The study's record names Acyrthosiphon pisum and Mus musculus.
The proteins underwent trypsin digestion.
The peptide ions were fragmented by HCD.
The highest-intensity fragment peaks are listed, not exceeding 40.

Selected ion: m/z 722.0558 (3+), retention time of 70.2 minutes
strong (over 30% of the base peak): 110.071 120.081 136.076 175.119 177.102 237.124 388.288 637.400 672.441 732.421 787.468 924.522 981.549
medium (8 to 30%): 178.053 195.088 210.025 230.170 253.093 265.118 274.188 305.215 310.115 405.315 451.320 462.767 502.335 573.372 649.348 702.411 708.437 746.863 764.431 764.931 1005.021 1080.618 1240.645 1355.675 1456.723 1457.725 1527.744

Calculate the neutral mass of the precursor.
It is 2163.146 Da, since (m/z − 1.00728) × 3 gives that value.

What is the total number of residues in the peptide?
Residue count: 17.

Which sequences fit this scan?
GFK[TMTpro]ATDC[Carbamidomethyl]VGHDVATLLR - very strong

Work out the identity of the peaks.
110.071 [immonium H], 120.081 [immonium F], 175.119 [y1], 177.102 [a2], 195.088 [int. GH], 253.093 [int. HD], 305.215 [tag ion], 310.115 [int. GHD], 502.335 [y4], 573.372 [y5], 637.400 [b3], 672.441 [y6], 708.437 [b4], 746.863 [b11++], 787.468 [y7], 981.549 [y9], 1080.618 [y10], 1355.675 [y12], 1456.723 [y13], 1457.725 [y13 isotope]

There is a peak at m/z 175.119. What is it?
At m/z 175.119 the ion is y1, which denotes the last residue (R), charge 1+.

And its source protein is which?
Hexokinase-1 (Hk1, P17710, Mus musculus), residues 678 to 694.